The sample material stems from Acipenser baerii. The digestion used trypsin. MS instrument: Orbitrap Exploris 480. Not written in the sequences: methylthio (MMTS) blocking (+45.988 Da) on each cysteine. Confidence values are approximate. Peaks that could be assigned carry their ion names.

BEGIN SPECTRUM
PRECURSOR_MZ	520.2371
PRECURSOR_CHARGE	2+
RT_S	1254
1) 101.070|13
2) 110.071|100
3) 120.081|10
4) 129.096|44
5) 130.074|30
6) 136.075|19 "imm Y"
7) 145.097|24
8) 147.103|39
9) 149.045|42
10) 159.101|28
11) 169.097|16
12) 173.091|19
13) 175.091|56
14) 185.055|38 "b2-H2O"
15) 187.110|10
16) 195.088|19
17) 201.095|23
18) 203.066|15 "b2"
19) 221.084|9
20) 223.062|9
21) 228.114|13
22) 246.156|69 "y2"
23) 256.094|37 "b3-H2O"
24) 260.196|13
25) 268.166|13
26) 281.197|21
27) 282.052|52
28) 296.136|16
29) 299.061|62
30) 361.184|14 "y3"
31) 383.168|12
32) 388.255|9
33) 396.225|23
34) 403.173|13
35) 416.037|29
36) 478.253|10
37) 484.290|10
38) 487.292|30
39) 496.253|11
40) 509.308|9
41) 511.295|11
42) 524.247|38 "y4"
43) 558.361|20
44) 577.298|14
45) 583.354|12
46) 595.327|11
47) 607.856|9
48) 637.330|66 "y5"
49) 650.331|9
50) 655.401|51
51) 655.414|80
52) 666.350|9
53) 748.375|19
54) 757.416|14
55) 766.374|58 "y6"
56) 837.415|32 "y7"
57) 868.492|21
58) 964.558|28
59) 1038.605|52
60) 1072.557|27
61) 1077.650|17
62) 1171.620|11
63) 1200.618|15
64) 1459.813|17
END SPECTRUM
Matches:
1) DSAELYDAR - near certain, 99%
Modifications: none; Matched intensity: 23%; Bonds covered: 6 of 8; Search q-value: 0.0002; Observed mass: 1038.460 Da; Order not fixed by the main ion series: D1-S2, A8-R9
Likely also present: VSTGHLATHPAVQLK [z=3] - 187.110 b2 | 260.196 y2 | 388.255 y3 | 558.361 y5 | 655.414 y6 | 964.558 y9 | 1072.557 b11 | 1077.650 y10 | 1171.620 b12 | 1459.813 y14